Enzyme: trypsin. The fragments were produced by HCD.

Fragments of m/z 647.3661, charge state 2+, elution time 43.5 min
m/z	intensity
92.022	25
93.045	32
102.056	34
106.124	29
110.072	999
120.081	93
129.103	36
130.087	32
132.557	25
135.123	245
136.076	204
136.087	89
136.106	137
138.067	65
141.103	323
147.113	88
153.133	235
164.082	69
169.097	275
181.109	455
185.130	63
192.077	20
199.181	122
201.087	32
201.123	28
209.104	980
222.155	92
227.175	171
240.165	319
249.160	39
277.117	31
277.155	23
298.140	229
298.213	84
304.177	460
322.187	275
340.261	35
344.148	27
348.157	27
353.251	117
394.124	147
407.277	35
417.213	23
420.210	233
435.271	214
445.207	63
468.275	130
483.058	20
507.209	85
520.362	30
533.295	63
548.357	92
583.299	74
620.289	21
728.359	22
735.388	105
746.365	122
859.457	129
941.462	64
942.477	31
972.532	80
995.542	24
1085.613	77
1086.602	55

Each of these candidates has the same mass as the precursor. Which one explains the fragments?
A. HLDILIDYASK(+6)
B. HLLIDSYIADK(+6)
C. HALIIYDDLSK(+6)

Choice C (HALIIYDDLSK(+6)).

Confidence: fairly high
Annotation: 110.072 (imm. H); 135.123 (y1-H2O); 136.076 (imm. Y); 136.106 (y1-NH3); 153.133 (y1); 181.109 (a2); 185.130 (int. AL); 199.181 (int. LI-CO); 201.123 (int. LS); 209.104 (b2); 222.155 (y2-H2O); 227.175 (int. LI); 240.165 (y2); 249.160 (int. IY-CO); 277.155 (int. IY); 298.213 (int. ALI); 304.177 (b3-H2O); 322.187 (b3); 340.261 (int. LII); 344.148 (int. DDL); 353.251 (y3); 394.124 (int. YDD); 407.277 (a4); 435.271 (b4); 468.275 (y4); 507.209 (int. IYDD); 520.362 (a5); 548.357 (b5); 583.299 (y5); 728.359 (y6-H2O); 746.365 (y6); 859.457 (y7); 941.462 (b8); 972.532 (y8); 1085.613 (y9)